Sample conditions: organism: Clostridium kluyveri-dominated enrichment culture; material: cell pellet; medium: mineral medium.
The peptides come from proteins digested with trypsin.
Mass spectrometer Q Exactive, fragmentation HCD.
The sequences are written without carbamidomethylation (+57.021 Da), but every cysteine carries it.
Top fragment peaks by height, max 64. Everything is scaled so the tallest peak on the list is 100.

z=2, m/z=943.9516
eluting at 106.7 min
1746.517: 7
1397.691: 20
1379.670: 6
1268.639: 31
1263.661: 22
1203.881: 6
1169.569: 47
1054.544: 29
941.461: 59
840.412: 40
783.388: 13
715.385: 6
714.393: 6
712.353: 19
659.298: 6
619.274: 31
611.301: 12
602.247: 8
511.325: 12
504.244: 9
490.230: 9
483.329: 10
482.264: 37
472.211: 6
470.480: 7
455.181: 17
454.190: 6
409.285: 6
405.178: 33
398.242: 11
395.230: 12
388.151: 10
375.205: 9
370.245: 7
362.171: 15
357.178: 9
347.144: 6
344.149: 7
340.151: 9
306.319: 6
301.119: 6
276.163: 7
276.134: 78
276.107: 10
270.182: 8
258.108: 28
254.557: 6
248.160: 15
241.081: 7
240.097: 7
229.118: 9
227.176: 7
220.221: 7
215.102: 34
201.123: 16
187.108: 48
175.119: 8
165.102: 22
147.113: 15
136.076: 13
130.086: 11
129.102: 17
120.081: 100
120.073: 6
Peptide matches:
  DVFQEVDITGATESFTK: almost certain, 99%
Modifications: none
Formula: C83H127N19O31
Monoisotopic mass: 1885.8945 Da
Intensity explained: 75%
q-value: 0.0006
Precursor neutral mass: 1885.889 Da
Ion assignments:
147.113: y1
248.160: y2
395.230: y3
482.264: y4
611.301: y5
712.353: y6
783.388: y7
840.412: y8
941.461: y9
1054.544: y10
1169.569: y11
1268.639: y12
1397.691: y13
215.102: b2
362.171: b3
490.230: b4
619.274: b5
129.102: y1-H2O
130.086: y1-NH3
1379.670: y13-H2O
602.247: b5-NH3
187.108: a2
201.123: internal EV-CO
229.118: internal EV
240.097: internal QE-H2O
258.108: internal QE
276.134: internal FQ
357.178: internal QEV
375.205: internal VFQ
405.178: internal FQE
504.244: internal VFQE
120.081: imm. F